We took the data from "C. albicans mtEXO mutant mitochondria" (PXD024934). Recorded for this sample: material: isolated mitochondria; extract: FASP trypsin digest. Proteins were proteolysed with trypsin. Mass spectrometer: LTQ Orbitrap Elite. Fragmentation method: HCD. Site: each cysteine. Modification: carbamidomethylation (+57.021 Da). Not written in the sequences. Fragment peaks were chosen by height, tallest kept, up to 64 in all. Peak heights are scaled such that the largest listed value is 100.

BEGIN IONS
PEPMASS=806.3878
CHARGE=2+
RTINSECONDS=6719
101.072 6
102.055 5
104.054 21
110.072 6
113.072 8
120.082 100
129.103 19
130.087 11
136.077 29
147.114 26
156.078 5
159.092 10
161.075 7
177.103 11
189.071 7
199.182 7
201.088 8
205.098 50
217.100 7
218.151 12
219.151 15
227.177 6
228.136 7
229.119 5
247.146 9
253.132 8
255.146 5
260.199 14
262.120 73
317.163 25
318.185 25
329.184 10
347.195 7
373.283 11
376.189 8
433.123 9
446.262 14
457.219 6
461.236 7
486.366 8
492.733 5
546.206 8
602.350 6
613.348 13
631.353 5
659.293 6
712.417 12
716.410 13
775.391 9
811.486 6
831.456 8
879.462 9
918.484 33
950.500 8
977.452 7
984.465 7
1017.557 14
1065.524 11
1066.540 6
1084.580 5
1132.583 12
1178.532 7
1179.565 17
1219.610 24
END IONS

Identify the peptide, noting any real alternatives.
FGGMSDVSDDDLLLK
Confidence: 0.99

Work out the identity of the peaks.
120.082 imm F, 262.120 b3, 205.098 b2, 918.484 y8, 147.114 y1, 1219.610 y11, 104.054 imm M, 129.103 y1-18, 260.199 y2, 1017.557 y9, 1132.583 y10, 373.283 y3, 130.087 y1-17, 177.103 a2, 433.123 int(SDDD), 486.366 y4, 831.456 y7, 199.182 int(LL-28), 189.071 int(GM), 161.075 int(GM-28), 227.177 int(LL), 229.119 int(DL)
Probably mixed in: FGLLNDAYNGVVEAK [z=2] - 218.151 y2, 318.185 b3, 347.195 y3, 446.262 y4, 879.462 y8, 950.500 y9, 1065.524 y10, 1179.565 y11